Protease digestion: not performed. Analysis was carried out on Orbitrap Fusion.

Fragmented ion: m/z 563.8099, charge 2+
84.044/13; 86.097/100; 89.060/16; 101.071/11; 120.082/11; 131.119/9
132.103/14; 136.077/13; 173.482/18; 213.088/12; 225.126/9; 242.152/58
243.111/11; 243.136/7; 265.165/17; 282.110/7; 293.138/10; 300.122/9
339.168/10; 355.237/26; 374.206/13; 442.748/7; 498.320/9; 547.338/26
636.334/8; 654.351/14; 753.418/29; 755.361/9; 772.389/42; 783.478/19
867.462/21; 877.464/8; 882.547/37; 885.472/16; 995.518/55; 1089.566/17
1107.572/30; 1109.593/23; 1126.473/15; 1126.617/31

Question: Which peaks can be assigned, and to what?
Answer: imm Q-17 = 84.044, imm L/I = 86.097, imm Q = 101.071, y1 = 132.103, internal PD = 213.088, b2-17 = 225.126, b2 = 242.152, internal NQ = 243.111, y2-17 = 243.136, internal PDS-18 = 282.110, internal PDS = 300.122, b3 = 355.237, y3 = 374.206, b6-18 = 636.334, b6 = 654.351, b7 = 753.418, y7-17 = 755.361, y7 = 772.389, b8 = 867.462, y8 = 885.472, b9 = 995.518, p = 1126.617

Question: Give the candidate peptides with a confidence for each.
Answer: IQLPDSVNQL
Assignment confidence: very high, 99%

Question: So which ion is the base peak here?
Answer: Ion imm L/I is the peak at m/z 86.097: the immonium ion of leucine or isoleucine.

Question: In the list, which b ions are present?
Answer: b2, b3, b6, b7, b8 and b9.